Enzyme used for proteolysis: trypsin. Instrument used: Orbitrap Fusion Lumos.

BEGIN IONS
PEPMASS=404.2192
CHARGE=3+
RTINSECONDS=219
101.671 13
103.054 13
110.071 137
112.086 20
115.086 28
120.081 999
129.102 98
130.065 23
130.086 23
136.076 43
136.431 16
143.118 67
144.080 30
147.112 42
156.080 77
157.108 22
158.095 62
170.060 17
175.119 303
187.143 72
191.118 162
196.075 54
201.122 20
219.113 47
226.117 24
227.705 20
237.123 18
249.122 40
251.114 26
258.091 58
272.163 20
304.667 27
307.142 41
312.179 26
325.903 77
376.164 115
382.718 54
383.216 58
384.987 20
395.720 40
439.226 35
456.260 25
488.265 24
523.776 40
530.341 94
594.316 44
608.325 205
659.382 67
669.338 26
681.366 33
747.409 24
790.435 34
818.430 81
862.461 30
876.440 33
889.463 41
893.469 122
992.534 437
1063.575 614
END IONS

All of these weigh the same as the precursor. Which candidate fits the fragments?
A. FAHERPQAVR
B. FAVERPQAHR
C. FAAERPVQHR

Option B, FAVERPQAHR.

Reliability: 99%
Assigned peaks:
| m/z | ion |
|---|---|
| 110.071 | imm. H |
| 112.086 | imm. R-NH3 |
| 120.081 | imm. F |
| 157.108 | y1-H2O |
| 175.119 | y1 |
| 191.118 | a2 |
| 219.113 | b2 |
| 226.117 | PQ internal |
| 304.667 | y5^2 |
| 312.179 | y2 |
| 382.718 | y6^2 |
| 383.216 | y3 |
| 523.776 | y9-NH3^2 |
| 608.325 | y5 |
| 876.440 | y7-NH3 |
| 893.469 | y7 |
| 992.534 | y8 |
| 1063.575 | y9 |